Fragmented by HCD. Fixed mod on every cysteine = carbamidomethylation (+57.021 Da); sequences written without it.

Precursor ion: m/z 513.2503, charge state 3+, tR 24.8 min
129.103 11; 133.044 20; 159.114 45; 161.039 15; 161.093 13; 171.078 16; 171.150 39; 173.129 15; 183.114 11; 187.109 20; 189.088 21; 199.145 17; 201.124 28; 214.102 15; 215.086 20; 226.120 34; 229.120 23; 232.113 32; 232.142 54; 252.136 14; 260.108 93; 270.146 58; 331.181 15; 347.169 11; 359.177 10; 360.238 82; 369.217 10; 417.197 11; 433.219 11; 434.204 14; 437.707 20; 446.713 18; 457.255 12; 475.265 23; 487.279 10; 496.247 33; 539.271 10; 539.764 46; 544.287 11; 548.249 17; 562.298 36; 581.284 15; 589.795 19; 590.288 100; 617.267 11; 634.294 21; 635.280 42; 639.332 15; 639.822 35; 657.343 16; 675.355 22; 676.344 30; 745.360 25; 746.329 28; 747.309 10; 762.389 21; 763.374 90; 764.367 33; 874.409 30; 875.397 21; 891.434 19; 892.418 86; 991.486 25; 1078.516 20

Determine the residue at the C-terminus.
Lysine, i.e. K.

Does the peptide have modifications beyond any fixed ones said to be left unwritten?
Yep: deamidation on N11.

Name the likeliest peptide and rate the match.
CVVTSVESNSN[Deamidated]GRK - near certain

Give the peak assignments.
y11++ 590.288
b2 260.108
y7 763.374
y8 892.418
y3 360.238
y10++ 539.764
SV-CO internal 159.114
VV-CO internal 171.150
y5 562.298
y12++ 639.822
y9++ 496.247
a2 232.113
y6 676.344
y8-H2O 874.409
VT internal 201.124
y9 991.486
y7-H2O 745.360
VE internal 229.120
y4 475.265
TS internal 189.088
y8-NH3 875.397
y10 1078.516
y8-H2O++ 437.707
SV internal 187.109
a1 133.044
y8++ 446.713
VV internal 199.145
TS-H2O internal 171.078
VT-CO internal 173.129
a3 331.181
y11-H2O++ 581.284
TS-CO internal 161.093
y4-H2O 457.255
TSVE internal 417.197
VT-H2O internal 183.114
y5-H2O 544.287
y1-H2O 129.103
b3 359.177

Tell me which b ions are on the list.
b2 and b3.